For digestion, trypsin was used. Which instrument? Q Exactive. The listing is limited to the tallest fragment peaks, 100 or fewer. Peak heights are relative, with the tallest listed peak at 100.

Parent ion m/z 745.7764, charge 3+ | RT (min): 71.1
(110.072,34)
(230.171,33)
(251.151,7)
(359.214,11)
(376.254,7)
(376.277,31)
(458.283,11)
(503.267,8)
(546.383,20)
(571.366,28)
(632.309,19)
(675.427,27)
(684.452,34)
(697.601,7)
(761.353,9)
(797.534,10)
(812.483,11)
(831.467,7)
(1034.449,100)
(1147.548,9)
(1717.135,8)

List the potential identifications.
[TMT6plex]-EVLILGGGDGGILHEAVK[TMT6plex]
Reliability: fairly high, 90%
Other possibilities: none found

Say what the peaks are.
imm H 110.07, cleaved tag 230.17, internal LH 251.15, b1 359.21, y1 376.28, b2 458.28, y3 546.38, b3 571.37, y4 675.43, b4 684.45, b5 797.53, y5 812.48

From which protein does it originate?
Spermine synthase (sms, Q9YGC9), residues 190 to 207.

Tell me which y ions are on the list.
y1, y3, y4 and y5.

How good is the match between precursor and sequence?
The mass error is +1.5 ppm, as the calculated m/z is 745.7753.

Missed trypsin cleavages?
No missed sites.